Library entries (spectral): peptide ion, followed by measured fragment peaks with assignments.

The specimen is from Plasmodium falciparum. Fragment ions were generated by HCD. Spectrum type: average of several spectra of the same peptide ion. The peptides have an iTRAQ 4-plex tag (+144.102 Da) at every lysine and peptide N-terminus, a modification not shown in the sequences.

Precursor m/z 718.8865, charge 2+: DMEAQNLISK
145.1090 <21> "whole tag"
145.1131 <13>
188.1518 <18>
188.1525 <10>
200.1392 <6> "int NL-28"
228.1342 <9> "int NL"
260.1361 <40> "b1"
260.1412 <18>
291.2136 <29> "y1"
291.2209 <11>
356.1925 <6> "int QNL"
363.1824 <8> "a2"
378.2450 <100> "y2"
391.1752 <22> "b2"
417.1841 <4>
491.3298 <59> "y3"
492.2238 <21> "a3"
520.2188 <94> "b3"
591.2557 <64> "b4"
604.4146 <33> "y4"
608.2814 <11>
691.3192 <11>
709.8813 <15> "parent-18^2"
710.3729 <31> "parent-17^2"
805.3615 <11> "a6"
829.4900 <18> "y6-17"
833.3571 <79> "b6"
846.5160 <36> "y6"
917.5535 <55> "y7"
918.4461 <9> "a7"
946.4422 <52> "b7"
1046.5950 <23> "y8"
1059.5283 <12> "b8"
1177.6382 <25> "y9"
1275.6429 <10>
1292.6626 <57>
Estimated confidence: almost certain, 99%